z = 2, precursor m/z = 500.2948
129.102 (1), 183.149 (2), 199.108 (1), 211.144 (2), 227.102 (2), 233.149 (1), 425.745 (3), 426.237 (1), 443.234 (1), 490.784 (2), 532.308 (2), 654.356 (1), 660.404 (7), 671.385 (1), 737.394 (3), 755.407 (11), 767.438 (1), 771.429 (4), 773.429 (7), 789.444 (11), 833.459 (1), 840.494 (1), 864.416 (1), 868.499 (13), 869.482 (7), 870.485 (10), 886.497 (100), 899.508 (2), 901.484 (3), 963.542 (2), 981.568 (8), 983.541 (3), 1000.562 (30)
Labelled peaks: y8 (886.50) | y7 (789.44) | y6 (660.40) | y7-H2O (771.43) | b8-H2O^2 (425.75) | a2 (183.15) | y5 (532.31) | internal PE (227.10) | b2 (211.14) | y2 (233.15) | b8-NH3^2 (426.24) | internal PEKKGN (654.36) | internal PE-CO (199.11) | b7 (767.44)
Rank 1: LPEKKGNTL
Assignment confidence: very high
Could also be: none
Mods: none
Error: -1.0 ppm
Backbone bonds with an ion: 5 of 8
Measured neutral mass: 998.575 Da
Residues the ladder does not order: K5-N7, T8-L9

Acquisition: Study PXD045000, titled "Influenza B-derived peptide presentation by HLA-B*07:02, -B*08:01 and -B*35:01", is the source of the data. Derived from Homo sapiens. Recorded for this sample: strain: C1R.B*07:02; material: B-lymphoblastoid cells; genotype: transfected with HLA-B*07:02; treatment: uninfected; extract: HLA class I peptides immunopurified with W6/32 antibody; fraction: pool 7. The peptides under study were measured in the absence of a protease digestion step. Instrument | Q Exactive.